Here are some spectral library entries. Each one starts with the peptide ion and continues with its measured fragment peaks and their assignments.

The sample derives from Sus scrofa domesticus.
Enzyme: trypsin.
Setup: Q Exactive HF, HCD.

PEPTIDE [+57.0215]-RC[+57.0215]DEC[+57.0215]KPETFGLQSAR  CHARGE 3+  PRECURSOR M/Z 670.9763
158.092 35 (y1-NH3+)
175.119 128 (y1+)
199.108 180 (int(PE-CO))
214.129 37 (b1+)
227.085 25
227.103 278 (int(PE))
239.097 23
271.122 32
272.106 39
289.134 57 (int(C[+57.0215]K))
310.139 76 (int(PET-H2O))
328.150 95 (int(PET))
333.187 64 (y3+)
357.065 23
359.030 45
361.025 93
363.024 48
374.162 43 (b2+)
405.109 26 (int(C[+57.0215]DE))
417.202 31
444.222 44 (y4-NH3+)
455.140 28
461.248 106 (y4+)
488.208 31
489.188 375 (b3+)
502.209 101 (b7++)
535.269 32
544.282 130 (y10-H2O++)
553.293 202 (y10++)
558.227 35
566.728 84 (b8++)
574.332 86 (y5+)
590.236 85 (a4+)
603.760 32
614.336 28 (y6-NH3+)
617.246 49 (b9++)
617.343 41 (y11++)
618.231 508 (b4+)
620.227 30
631.353 533 (y6+)
635.259 39
664.973 53 (prec-H2O+++)
665.302 118 (prec-NH3+++)
676.794 33
681.784 38 (b10-H2O++)
687.249 151
750.269 188 (a5+)
758.690 28
761.239 63 (b5-NH3+)
778.260 625 (b5+)
778.419 453 (y7+)
795.288 350
803.381 51
815.354 38
872.301 47
879.469 637 (y8+)
906.355 642 (b6+)
990.502 60 (y9-H2O+)
1008.515 291 (y9+)
1051.493 34
1087.552 89 (y10-H2O+)
1105.565 1000 (y10+)
1772.812 36
1806.895 34
Estimated confidence: 90%